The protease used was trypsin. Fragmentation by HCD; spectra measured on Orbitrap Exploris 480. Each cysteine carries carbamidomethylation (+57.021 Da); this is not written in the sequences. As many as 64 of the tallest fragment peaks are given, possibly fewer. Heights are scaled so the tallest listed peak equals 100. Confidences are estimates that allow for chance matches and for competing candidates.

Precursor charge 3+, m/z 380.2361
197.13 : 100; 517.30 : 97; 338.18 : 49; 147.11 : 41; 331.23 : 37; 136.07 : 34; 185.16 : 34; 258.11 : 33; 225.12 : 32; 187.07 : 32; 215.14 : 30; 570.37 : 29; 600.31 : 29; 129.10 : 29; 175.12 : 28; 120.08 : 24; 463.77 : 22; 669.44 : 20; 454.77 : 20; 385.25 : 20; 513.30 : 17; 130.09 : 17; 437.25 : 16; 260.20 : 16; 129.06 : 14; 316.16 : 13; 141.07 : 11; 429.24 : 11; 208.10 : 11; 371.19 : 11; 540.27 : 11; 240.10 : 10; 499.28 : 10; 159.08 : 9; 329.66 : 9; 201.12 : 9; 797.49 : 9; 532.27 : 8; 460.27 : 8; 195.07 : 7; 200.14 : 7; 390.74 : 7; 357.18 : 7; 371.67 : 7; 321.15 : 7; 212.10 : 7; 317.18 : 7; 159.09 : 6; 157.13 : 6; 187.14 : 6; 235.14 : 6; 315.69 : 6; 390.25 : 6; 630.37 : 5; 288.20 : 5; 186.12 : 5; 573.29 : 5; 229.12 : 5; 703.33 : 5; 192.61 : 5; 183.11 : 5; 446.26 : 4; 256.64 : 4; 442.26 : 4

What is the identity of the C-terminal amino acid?
Arginine [R].

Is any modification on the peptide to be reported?
The answer is no.

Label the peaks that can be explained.
m/z 175.12: y(1) +R
m/z 288.20: y(2) +I
m/z 385.25: y(3) +P
m/z 570.37: y(5) +GK
m/z 669.44: y(6) +V
m/z 797.49: y(7) +Q
m/z 463.77: y(8)++ +E
m/z 513.30: y(9)++ +V
m/z 390.74: y(7)-NH3++
m/z 454.77: y(8)-H2O++
m/z 185.16: a(2)

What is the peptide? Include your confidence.
LVEQVGKPIR
Estimated confidence: 0.99

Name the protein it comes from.
Protein pid-3 (pid-3, O76616), residues 292 to 301.